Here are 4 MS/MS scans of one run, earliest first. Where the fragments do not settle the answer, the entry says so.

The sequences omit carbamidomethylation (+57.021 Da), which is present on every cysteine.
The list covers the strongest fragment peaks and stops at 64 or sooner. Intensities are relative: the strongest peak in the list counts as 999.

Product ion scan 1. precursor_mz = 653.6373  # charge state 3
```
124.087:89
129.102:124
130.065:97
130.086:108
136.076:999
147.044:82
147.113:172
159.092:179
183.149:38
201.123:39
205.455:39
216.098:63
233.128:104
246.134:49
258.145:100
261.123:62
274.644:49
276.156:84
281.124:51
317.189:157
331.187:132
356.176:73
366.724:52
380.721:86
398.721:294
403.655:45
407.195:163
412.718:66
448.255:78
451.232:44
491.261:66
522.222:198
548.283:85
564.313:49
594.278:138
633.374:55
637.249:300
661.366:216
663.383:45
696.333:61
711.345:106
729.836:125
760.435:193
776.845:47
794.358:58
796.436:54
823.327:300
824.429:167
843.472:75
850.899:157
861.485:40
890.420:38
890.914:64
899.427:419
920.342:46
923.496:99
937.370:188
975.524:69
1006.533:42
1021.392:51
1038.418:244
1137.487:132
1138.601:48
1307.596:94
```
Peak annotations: 147.113 y1, 276.156 y2, 407.195 y3, 522.222 y4, 261.123 b2, 923.496 b8, 129.102 y1-H2O, 130.086 y1-NH3, 258.145 y2-H2O, 1006.533 b9-H2O, 233.128 a2, 136.076 imm(Y), 159.092 imm(W)
Likeliest peptide: YPIEHGIITNW[+15.9949]D[-18.0106]DMEK
Confidence: doubtful
Close rivals: YPIEHGIITNWD[-18.0106]DM[+15.9949]EK (doubtful)
Neutral mass: 1957.890 Da

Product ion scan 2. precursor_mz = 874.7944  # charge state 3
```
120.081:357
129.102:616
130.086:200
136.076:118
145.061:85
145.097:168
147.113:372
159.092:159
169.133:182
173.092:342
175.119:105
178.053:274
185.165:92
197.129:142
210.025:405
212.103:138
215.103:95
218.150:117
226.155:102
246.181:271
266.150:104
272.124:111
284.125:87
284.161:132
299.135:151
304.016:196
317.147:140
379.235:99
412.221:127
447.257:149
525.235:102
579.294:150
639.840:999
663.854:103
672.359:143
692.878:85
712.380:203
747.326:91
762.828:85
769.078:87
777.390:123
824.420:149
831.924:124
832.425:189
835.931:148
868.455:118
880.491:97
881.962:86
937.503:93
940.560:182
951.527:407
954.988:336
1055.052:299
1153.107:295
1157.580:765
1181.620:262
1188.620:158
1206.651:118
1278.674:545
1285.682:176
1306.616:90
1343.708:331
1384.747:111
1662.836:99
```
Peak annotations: 147.113 y1, 246.181 y2, 824.420 y7, 937.503 y8, 1181.620 y10, 1278.674 y11, 639.840 y11^2+, 835.931 y15^2+, 226.155 b2, 412.221 b4, 880.491 b8, 951.527 b9, 1206.651 b12, 1343.708 b13, 672.359 b13^2+, 129.102 y1-H2O, 130.086 y1-NH3, 868.455 p-H2O^3+, 284.125 int(PAD), 120.081 imm(F)
Likeliest peptide: KPADLQNLAPGTHPPFITFNSEVK with an M+1 precursor
Confidence: fairly confident
Mods: none
Cleavages seen: 11 of 23
Neutral mass: 2621.361 Da (M+1 peak)

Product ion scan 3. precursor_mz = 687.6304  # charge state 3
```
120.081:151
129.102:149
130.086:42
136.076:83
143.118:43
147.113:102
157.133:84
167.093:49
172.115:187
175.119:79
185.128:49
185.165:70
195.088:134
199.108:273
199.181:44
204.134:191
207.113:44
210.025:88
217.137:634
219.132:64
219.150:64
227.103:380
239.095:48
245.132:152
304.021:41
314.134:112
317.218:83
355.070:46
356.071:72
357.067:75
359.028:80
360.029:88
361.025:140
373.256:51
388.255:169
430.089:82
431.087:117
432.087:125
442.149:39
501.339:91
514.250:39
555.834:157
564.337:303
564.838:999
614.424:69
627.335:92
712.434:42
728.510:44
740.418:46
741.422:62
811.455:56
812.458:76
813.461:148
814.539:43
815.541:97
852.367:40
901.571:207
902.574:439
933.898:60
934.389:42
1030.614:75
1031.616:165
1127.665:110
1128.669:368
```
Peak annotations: -
Likeliest peptide: unidentified
Neutral mass: 2059.869 Da

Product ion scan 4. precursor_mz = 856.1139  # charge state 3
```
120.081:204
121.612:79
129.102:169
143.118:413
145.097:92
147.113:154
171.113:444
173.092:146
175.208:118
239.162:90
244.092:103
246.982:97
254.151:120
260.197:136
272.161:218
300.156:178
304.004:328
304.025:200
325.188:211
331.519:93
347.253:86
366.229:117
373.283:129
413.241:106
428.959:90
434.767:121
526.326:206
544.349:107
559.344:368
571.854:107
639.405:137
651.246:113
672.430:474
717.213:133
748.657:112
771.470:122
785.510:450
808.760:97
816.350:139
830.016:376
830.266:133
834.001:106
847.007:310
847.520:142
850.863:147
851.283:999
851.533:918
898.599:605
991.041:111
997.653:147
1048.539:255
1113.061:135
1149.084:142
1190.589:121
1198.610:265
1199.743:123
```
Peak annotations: 147.113 y1, 260.197 y2, 373.283 y3, 559.344 y5, 672.430 y6, 785.510 y7, 898.599 y8, 1048.539 y20^2+, 1198.610 y23^2+, 171.113 b2, 272.161 b3, 129.102 y1-H2O, 254.151 b3-H2O, 325.188 b4-H2O, 143.118 a2, 300.156 int(IGE), 413.241 int(IIGE)
Likeliest peptide: VATAQDDITGDGTTSNVLIIGELLK and a sodium ion in place of a proton (+21.982 Da), position not fixed by the fragments
Confidence: fairly confident
Neutral mass: 2565.320 Da

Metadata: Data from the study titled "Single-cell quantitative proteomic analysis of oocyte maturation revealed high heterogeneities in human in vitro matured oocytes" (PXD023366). Species: Homo sapiens. Conditions of this sample: material: oocyte (single cell); time: metaphase II; treatment: in vitro maturation. Enzyme: trypsin. Fragmentation by HCD; spectra measured on Q Exactive HF.